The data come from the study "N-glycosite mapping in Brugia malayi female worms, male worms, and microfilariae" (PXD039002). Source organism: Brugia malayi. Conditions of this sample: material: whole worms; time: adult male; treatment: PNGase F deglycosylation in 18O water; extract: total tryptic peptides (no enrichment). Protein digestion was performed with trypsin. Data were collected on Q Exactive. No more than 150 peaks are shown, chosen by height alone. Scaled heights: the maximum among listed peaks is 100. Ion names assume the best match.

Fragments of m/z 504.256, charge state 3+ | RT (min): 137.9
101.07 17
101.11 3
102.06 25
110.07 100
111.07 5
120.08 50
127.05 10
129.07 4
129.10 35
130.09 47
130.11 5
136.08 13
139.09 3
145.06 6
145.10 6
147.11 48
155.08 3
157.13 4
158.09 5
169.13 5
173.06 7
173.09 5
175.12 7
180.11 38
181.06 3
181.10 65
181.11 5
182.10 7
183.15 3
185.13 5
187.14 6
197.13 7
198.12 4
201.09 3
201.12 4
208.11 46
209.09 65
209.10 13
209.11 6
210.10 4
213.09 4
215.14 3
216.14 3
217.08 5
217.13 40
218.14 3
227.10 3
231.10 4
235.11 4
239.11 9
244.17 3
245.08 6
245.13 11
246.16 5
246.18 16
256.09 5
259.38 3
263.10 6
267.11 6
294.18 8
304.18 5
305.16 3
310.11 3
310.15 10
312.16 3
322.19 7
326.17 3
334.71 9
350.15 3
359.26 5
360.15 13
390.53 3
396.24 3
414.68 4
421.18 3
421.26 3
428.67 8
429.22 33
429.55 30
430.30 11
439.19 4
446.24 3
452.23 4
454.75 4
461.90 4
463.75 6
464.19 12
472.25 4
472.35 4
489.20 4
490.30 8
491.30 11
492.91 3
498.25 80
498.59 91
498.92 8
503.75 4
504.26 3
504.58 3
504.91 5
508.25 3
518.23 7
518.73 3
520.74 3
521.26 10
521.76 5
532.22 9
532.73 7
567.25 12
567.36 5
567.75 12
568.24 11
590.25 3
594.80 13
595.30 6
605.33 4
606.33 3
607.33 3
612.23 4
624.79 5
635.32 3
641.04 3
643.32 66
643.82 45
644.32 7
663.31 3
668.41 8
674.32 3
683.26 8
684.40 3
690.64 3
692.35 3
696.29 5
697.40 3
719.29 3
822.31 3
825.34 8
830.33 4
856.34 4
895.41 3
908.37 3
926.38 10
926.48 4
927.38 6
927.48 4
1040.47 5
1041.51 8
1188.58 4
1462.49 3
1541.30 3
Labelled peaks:
147.11 → y1 +K
246.18 → y2 +V
359.26 → y3 +I
430.30 → y4 +A
567.36 → y5 +H
668.41 → y6 +T
334.71 → y6++
463.75 → y8++ +EE
1041.51 → y9 +D
521.26 → y9++
1188.58 → y10 +F
594.80 → y10++
643.32 → y11++ +P
429.22 → y11+++
129.10 → y1-H2O
130.09 → y1-NH3
454.75 → y8-H2O++
208.11 → b2-H2O
209.09 → b2-NH3
305.16 → b3-H2O
452.23 → b4-H2O
567.25 → b5-H2O
696.29 → b6-H2O
825.34 → b7-H2O
926.38 → b8-H2O
532.22 → b9-H2O++
567.75 → b10-H2O++
101.07 → a1
198.12 → a2
498.25 → parent-H2O+++
504.26 → parent+++
157.13 → internal-AI-CO
181.11 → internal-HA-CO
185.13 → internal-AI
209.10 → internal-HA
213.09 → internal-ET-H2O
217.08 → internal-DE-CO
217.13 → internal-PF-CO
231.10 → internal-ET
235.11 → internal-FD-CO
239.11 → internal-TH
245.08 → internal-DE
245.13 → internal-PF
263.10 → internal-FD
310.15 → internal-THA
322.19 → internal-HAI
360.15 → internal-PFD
421.26 → internal-HAIV
439.19 → internal-ETHA
489.20 → internal-PFDE
719.29 → internal-PFDEET
101.11 → imm. K
102.06 → imm. E
110.07 → imm. H
120.08 → imm. F
111.07 → imm. H M+1
130.11 → y1-H2O M+1
209.11 → b2-H2O M+1
210.10 → b2-NH3 M+1
218.14 → internal-PF-CO M+1
429.55 → y11+++ M+1
498.59 → parent-H2O+++ M+1
498.92 → parent-H2O+++ M+2
521.76 → y9++ M+1
532.73 → b9-H2O++ M+1
568.24 → b10-H2O++ M+1
595.30 → y10++ M+1
643.82 → y11++ M+1
644.32 → y11++ M+2
927.38 → b8-H2O M+1
Match: QPPFDEETHAIVK, near certain
Intensity explained: 72%
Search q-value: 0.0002
Source protein: Glucosidase 2 subunit beta (Bm7665, A0A0H5SMP7)
Species: Brugia malayi